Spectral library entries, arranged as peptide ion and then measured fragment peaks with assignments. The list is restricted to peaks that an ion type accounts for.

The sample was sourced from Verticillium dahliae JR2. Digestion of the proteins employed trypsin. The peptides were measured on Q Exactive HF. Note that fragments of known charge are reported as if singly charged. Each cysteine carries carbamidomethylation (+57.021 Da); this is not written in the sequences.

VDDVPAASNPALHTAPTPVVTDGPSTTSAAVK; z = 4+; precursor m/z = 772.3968
215.1031	12	b(2)
217.0816	4	int TD
231.0611	1	int DD
240.1335	9	int PAA
246.1807	4	y(2)
274.1028	3	int TDG
296.1618	1	int PTP
296.1952	7	int PVV
302.1356	2	a(3)
312.1185	1	b(3)-H2O
317.2186	2	y(3)
327.1658	2	int PAAS
330.1291	100	b(3)
383.1924	6	int DVPA
388.2542	2	y(4)
395.2272	4	int PTPV
401.2031	31	a(4)
429.1994	14	b(4)
441.2083	5	int PAASN
475.2879	5	y(5)
576.3338	7	y(6)
591.3217	1	int PALHTA
677.3770	9	y(7)
764.4186	9	y(8)
861.4669	39	y(9)
918.4896	40	y(10)
960.4814	1	y(20)-NH3++
1015.4978	3	y(11)-H2O
1033.5154	26	y(11)
1116.5490	5	y(12)-H2O
1134.5596	22	y(12)
1215.6226	1	y(13)-H2O
1233.6244	9	y(13)
Probability correct: 99%

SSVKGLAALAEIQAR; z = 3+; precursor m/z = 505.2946
143.1179	9	int GL-CO
157.1331	15	int LA-CO
158.0925	4	y(1)-NH3
171.1131	3	int GL
173.0923	32	int AE-CO
175.1188	31	y(1)
185.1284	13	int LA
201.0871	26	int AE
215.1395	9	int EI-CO
225.1232	5	int EI-H2O
228.1707	4	int VK
229.1292	3	y(2)-NH3
242.1494	15	int IQ
243.1326	4	int EI
246.1561	24	y(2)
313.1870	16	b(7)-H2O++
314.1703	3	int LAE
357.1879	12	y(3)-NH3
370.2440	5	int KGLA
374.2139	44	y(3)
487.2990	82	y(4)
572.3375	5	b(6)
598.3318	14	y(5)-H2O
616.3402	96	y(5)
643.3756	23	b(7)
669.3680	5	y(6)-H2O
686.4146	3	a(8)
687.3789	100	y(6)
696.4015	4	b(8)-H2O
714.4131	68	b(8)
800.4586	4	y(7)
827.4957	16	b(9)
Probability correct: 99%